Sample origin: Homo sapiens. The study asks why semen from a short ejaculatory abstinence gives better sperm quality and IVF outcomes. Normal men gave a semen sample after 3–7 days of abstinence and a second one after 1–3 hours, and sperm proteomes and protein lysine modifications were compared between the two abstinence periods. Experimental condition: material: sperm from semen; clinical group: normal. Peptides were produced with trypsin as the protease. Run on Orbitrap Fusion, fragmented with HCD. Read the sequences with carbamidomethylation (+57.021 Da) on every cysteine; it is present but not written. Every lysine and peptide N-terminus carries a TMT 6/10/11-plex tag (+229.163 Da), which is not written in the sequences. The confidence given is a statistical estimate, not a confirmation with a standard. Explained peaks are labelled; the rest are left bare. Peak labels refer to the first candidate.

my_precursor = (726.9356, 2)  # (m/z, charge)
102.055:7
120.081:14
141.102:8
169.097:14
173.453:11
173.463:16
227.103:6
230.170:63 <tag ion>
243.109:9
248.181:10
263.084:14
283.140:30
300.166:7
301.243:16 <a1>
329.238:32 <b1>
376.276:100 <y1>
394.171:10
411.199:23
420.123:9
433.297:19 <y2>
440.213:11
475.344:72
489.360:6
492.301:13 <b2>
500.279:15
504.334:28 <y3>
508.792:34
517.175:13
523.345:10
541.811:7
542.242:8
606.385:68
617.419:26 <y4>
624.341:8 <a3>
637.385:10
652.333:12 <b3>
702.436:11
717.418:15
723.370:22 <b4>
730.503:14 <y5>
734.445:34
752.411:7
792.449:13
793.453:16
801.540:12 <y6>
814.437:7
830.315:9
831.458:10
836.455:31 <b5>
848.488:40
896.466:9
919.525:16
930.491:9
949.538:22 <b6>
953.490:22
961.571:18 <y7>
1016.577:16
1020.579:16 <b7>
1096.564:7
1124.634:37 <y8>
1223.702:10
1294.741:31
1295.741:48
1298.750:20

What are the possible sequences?
VYCALLAGK, probability 99%

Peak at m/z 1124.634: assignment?
Assignment for m/z 1124.634: y8, i.e. the last 8 residues (YCALLAGK), charge 1+.

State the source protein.
Protein Shroom1 (SHROOM1, Q2M3G4), residues 788 to 796.